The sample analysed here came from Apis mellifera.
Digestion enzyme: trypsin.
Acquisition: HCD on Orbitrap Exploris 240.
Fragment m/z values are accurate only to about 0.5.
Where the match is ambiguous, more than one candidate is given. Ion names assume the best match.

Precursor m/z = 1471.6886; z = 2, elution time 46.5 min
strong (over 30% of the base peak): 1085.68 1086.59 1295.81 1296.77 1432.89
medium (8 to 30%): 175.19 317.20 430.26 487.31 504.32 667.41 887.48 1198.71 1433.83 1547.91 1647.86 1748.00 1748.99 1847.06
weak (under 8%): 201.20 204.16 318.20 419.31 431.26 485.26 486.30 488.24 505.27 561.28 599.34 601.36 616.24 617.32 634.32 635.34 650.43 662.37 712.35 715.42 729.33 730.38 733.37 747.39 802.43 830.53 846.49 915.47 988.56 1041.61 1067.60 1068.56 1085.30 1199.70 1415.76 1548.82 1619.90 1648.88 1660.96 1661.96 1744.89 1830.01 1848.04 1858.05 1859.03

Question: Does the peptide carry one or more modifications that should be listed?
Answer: Modifications to report: none.

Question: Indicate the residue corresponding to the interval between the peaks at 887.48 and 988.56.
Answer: The difference is 101.08, which corresponds to threonine (T), residue mass 101.05.

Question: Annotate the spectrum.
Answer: 175.19 is y1 +R | 504.32 is y4 +PTM | 667.41 is y5 +Y | 830.53 is y6 +Y | 887.48 is y7 +G | 988.56 is y8 +T | 1085.68 is y9 +P | 1198.71 is y10 +I | 1295.81 is y11 +P | 1432.89 is y12 +H | 1547.91 is y13 +D | 1660.96 is y14 +L | 1748.00 is y15 +S | 1847.06 is y16 +V | 201.20 is b2 +LS | 430.26 is b4 +ND | 561.28 is b5 +M | 747.39 is b7 +GE | 846.49 is b8 +V | 1647.86 is b15 | 1744.89 is b16 +P | 1858.05 is b17 +I | 487.31 is y4-17 | 650.43 is y5-17 | 1067.60 is y9-18 | 1415.76 is y12-17 | 601.36 is b6-17 | 729.33 is b7-18 | 730.38 is b7-17 | 915.47 is b9-18 | 1619.90 is a15 | 488.24 is y4-17 13C | 505.27 is y4 13C | 1086.59 is y9 13C | 1199.70 is y10 13C | 1296.77 is y11 13C | 1433.83 is y12 13C | 1548.82 is y13 13C | 1648.88 is b15 13C | 1661.96 is y14 13C | 1748.99 is y15 13C | 1848.04 is y16 13C | 1859.03 is b17 13C

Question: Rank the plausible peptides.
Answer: LSNDMGEVSYVSLDHPIPTGYYPTMR
Posterior probability: 99%

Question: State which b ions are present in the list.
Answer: b2, b4, b5, b7, b8, b15, b16 and b17.

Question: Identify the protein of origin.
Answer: Hexamerin 70b (Hex70b, Q6J4Q1), residues 274 to 299.

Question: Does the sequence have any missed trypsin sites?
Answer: There are none.